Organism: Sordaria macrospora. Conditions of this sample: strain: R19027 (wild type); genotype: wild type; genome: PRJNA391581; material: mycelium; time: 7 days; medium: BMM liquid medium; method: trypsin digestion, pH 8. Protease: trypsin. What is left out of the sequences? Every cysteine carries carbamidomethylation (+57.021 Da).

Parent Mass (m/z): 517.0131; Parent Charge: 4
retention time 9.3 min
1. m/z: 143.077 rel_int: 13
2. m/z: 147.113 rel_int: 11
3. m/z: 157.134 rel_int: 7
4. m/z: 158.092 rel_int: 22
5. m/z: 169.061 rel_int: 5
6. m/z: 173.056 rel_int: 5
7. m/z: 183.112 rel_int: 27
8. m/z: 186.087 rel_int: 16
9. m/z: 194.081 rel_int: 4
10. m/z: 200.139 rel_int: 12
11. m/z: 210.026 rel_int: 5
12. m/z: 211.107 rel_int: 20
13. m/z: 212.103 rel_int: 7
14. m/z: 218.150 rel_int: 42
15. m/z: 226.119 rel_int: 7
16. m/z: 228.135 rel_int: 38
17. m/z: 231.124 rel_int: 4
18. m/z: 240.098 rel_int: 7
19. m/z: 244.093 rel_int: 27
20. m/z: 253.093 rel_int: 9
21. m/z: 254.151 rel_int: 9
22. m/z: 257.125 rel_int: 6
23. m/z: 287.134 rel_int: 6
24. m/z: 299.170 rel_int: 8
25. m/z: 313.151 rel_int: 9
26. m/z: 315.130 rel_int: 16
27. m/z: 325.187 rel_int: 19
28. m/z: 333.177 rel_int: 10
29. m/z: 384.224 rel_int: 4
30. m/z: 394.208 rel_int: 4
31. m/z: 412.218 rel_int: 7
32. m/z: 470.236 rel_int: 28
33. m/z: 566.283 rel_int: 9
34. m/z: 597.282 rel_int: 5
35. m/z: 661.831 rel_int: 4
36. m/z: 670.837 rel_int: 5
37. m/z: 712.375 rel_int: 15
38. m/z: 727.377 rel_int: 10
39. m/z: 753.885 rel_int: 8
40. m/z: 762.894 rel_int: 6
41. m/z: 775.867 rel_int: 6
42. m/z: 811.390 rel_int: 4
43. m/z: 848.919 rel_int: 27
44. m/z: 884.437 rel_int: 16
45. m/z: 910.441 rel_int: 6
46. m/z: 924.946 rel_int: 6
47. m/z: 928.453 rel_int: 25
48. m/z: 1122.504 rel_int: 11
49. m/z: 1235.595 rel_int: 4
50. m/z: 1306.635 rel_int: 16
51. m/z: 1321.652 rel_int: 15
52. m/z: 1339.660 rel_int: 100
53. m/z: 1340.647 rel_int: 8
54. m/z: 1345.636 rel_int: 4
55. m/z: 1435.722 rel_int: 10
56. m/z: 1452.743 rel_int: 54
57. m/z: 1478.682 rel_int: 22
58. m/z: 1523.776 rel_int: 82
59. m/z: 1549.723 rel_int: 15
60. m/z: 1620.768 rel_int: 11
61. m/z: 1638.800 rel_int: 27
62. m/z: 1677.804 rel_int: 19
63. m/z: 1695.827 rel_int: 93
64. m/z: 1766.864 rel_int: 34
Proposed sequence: LNAAGDAISD[Dehydrated]KVSENKHDAK
Match confidence: low
Alternatives: LNAAGDAIS[Dehydrated]DKVSENKHDAK (very low); LNAAGD[Dehydrated]AISDKVSENKHDAK (very low); LNAAGDAISDKVS[Dehydrated]ENKHDAK (very low)
The fragments leave the site open.
Matched peaks (top candidate): 147.11 is y1+, 218.15 is y2+, 333.18 is y3+, 470.24 is y4+, 712.38 is y6+, 928.45 is y8+, 1339.66 is y12+, 1452.74 is y13+, 1523.78 is y14+, 1638.80 is y15+, 1695.83 is y16+, 1766.86 is y17+, 228.14 is b2+, 299.17 is b3+, 1235.60 is y11-NH3+, 1321.65 is y12-H2O+, 1435.72 is y13-NH3+, 753.89 is y14-NH3++, 811.39 is y15-NH3++, 1677.80 is y16-H2O+, 211.11 is b2-NH3+, 200.14 is a2+, 158.09 is internal-NA-CO, 173.06 is internal-GD, 186.09 is internal-NA, 226.12 is internal-D[Dehydrated]K, 244.09 is internal-EN, 253.09 is internal-HD, 257.13 is internal-NAA, 313.15 is internal-SD[Dehydrated]K, 315.13 is internal-AAGD, 325.19 is internal-D[Dehydrated]KV, 412.22 is internal-SD[Dehydrated]KV